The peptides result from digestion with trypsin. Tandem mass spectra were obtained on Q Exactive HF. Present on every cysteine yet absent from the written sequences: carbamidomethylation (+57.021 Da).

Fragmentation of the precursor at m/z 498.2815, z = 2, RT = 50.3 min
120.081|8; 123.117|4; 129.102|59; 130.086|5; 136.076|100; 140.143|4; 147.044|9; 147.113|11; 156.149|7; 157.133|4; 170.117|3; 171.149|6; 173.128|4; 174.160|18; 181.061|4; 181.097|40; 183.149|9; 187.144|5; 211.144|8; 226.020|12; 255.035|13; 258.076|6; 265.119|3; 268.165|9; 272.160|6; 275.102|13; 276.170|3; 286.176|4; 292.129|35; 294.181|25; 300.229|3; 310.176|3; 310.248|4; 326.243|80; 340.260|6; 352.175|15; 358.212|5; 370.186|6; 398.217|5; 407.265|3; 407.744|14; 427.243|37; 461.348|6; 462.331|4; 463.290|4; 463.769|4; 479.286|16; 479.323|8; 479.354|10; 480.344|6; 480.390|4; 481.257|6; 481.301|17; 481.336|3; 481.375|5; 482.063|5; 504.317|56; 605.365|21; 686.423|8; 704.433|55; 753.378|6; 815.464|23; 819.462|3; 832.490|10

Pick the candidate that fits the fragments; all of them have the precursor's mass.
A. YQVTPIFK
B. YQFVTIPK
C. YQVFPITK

A - YQVTPIFK. Ion types: b and y; matched: 8 for A, 4 for B and 5 for C.

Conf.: 0.99
Annotation:
immonium F	120.081
y1-H2O	129.102
y1-NH3	130.086
immonium Y	136.076
y1	147.113
internal PI-CO	183.149
internal PI	211.144
b2-NH3	275.102
y2-H2O	276.170
b2	292.129
y2	294.181
internal PIF	358.212
y3	407.265
y7-H2O²⁺	407.744
y4	504.317
y5	605.365
y6-H2O	686.423
y6	704.433
y7-NH3	815.464
y7	832.490